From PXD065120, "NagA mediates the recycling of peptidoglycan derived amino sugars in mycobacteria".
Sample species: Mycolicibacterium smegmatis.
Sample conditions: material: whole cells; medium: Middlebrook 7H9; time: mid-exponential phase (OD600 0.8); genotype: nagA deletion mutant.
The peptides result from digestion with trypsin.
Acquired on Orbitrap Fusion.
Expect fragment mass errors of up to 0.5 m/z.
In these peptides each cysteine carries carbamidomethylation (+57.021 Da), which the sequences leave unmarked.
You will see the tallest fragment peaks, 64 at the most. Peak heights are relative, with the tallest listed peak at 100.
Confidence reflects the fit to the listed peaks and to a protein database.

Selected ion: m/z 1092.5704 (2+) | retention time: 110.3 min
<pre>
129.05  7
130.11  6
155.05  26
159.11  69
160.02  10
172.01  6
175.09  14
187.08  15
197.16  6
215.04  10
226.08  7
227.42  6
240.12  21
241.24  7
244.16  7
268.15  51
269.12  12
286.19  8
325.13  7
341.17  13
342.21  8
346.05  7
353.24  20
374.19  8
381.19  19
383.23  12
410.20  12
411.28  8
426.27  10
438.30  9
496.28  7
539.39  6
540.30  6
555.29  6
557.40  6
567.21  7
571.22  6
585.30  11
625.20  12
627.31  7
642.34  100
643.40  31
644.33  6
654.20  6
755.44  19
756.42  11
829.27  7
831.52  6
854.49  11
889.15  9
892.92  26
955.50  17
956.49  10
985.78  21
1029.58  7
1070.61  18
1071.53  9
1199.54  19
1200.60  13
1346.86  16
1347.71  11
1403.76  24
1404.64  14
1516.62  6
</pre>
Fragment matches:
y5: 642.34
imm W: 159.11
y5 M+1: 643.40
y12: 1403.76
y17 2+: 985.78
y6: 755.44
y10: 1199.54
y9: 1070.61
y8: 955.50
y11: 1346.86
a2: 187.08
y1: 175.09
y12 M+1: 1404.64
y10 M+1: 1200.60
b3-H2O: 383.23
y11 M+1: 1347.71
y7: 854.49
y6 M+1: 756.42
b2: 215.04
y8 M+1: 956.49
y9 M+1: 1071.53
y2-H2O: 286.19
b5: 555.29
b2-H2O: 197.16
Best candidate: DVWPGILGFEDTVIPQLER
Confidence: 0.99
Precursor mass error: -0.0 ppm | Share of listed intensity explained: 53% | Cleavages seen: 11 of 18 | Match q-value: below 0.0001 | Observed mass: 2183.126 Da | Residues whose order the peaks leave open: D1-V2, W3-G5, P15-E18